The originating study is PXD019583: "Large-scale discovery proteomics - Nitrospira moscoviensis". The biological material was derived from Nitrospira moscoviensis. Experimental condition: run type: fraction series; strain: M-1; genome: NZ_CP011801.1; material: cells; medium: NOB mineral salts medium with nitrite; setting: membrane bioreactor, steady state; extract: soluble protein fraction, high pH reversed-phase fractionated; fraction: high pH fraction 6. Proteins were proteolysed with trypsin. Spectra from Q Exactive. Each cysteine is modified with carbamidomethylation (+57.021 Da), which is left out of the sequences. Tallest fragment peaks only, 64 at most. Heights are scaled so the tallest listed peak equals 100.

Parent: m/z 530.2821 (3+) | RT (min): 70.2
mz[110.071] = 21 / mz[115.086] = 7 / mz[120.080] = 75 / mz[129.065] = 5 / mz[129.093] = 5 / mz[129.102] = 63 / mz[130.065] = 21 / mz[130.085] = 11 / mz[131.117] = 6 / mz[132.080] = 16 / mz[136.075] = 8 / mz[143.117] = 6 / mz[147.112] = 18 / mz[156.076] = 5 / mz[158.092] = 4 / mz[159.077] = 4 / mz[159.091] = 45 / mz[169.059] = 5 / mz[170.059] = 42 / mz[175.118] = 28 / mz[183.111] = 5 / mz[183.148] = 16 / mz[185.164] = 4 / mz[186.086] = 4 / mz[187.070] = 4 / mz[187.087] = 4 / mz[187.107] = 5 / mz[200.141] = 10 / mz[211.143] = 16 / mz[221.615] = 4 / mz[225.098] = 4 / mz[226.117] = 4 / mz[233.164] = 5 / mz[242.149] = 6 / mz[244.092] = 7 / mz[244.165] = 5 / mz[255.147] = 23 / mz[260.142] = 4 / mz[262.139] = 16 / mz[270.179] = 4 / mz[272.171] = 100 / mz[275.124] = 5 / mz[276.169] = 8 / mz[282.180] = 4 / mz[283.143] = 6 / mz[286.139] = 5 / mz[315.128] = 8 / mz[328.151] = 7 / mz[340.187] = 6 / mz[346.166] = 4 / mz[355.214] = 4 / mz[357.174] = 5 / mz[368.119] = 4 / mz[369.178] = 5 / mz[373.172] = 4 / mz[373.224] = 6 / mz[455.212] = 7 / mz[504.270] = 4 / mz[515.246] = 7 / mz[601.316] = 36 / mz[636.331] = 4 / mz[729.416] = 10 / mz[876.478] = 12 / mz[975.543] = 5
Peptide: WLQDAVFKPLEDK
Est. probability: 99%
Monoisotopic mass: 1587.8297 Da; Explained intensity: 62%; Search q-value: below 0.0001; From protein: Sec-independent protein translocase protein TatC (tatC, A0A0K2GGI3); Location: 8-20; Protein's organism: Nitrospira moscoviensis; Precursor neutral mass: 1587.824 Da; Order not fixed by the main ion series: W1-A5, L10-E11
Annotation:
147.112  y1
262.139  y2
504.270  y4
601.316  y5
729.416  y6
876.478  y7
975.543  y8
129.102  y1-18
130.085  y1-17
373.172  y3-18
187.087  y3-18^2
636.331  y11-18^2
272.171  a2
159.077  int DA-28
183.148  int PL-28
187.070  int DA
211.143  int PL
242.149  int LQ
244.092  int QD
276.169  int FK
286.139  int DAV
315.128  int QDA
340.187  int PLE
357.174  int LQD
373.224  int FKP
455.212  int PLED
120.080  imm F
159.091  imm W